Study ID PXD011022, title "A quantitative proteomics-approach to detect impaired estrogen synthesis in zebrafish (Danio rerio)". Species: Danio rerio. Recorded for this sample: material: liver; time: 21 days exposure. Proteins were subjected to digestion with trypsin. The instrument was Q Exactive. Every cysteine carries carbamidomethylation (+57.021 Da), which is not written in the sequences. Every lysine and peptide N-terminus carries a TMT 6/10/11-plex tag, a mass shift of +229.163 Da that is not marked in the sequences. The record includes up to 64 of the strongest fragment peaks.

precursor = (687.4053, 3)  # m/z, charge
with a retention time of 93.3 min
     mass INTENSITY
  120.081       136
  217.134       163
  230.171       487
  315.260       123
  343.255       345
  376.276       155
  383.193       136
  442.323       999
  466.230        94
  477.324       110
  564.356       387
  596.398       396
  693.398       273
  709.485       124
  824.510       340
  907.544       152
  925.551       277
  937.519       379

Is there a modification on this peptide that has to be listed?
Negative.

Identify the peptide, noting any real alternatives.
LVPGLDTVVPFESTK
Est. probability: 0.99
Other contenders: none found

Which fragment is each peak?
376.276: y1, 477.324: y2, 564.356: y3, 693.398: y4, 937.519: y6, 343.255: b1, 442.323: b2, 596.398: b4, 709.485: b5, 824.510: b6, 925.551: b7, 907.544: b7-H2O, 315.260: a1, 383.193: internal PGLD, 120.081: imm(F), 230.171: intact tag

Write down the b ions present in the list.
b1, b2, b4, b5, b6 and b7.

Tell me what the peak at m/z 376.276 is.
The signal at m/z 376.276 is annotated y1: the last residue (K), charge 1+.